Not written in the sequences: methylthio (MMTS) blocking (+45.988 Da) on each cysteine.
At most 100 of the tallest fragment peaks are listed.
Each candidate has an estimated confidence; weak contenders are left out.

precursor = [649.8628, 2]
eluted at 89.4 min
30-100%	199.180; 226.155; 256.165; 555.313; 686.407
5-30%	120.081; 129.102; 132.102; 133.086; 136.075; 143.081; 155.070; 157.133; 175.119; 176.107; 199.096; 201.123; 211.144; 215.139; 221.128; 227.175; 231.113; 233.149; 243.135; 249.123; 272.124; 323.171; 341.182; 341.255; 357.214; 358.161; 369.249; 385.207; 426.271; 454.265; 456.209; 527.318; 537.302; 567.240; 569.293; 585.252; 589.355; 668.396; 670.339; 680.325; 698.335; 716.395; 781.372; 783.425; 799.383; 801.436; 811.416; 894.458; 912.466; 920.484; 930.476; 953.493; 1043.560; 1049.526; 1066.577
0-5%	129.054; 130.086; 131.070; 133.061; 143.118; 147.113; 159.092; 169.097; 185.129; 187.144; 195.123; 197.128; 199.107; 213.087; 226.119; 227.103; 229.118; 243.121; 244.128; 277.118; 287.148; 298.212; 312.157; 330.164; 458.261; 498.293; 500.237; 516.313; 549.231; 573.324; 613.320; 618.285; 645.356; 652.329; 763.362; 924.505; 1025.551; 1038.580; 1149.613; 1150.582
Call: AAIIEDPKDLTL
Assignment confidence: 99%
Mods: none; Theoretical neutral mass: 1297.7129 Da; Error: -1.5 ppm; Intensity explained: 50%; Cleavages seen: 9 of 11; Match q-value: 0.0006; Observed mass: 1297.711 Da; Specificity: one end was not made by the enzyme; Residues the ladder does not order: K8-D9
Fragment assignments: [(132.102, "y1"), (143.081, "b2"), (215.139, "y2-H2O"), (233.149, "y2"), (256.165, "b3"), (298.212, "int. AII"), (312.157, "int. DLT-H2O"), (330.164, "int. DLT"), (341.182, "int. DPK"), (341.255, "a4"), (357.214, "int. KDL"), (358.161, "int. IED"), (369.249, "b4"), (454.265, "int. PKDL"), (456.209, "int. DPKD"), (458.261, "int. KDLT"), (498.293, "b5"), (555.313, "int. PKDLT"), (589.355, "y5"), (613.320, "b6"), (668.396, "y6-H2O"), (686.407, "y6"), (783.425, "y7-H2O"), (801.436, "y7"), (912.466, "y8-H2O"), (930.476, "y8"), (953.493, "b9"), (1025.551, "y9-H2O"), (1038.580, "a10"), (1043.560, "y9"), (1066.577, "b10"), (1149.613, "b11-H2O")]

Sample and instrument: This sample is of Marchantia polymorpha origin. The enzyme used for digestion was trypsin. The instrument in this experiment was Orbitrap Exploris 480; ions were fragmented by HCD.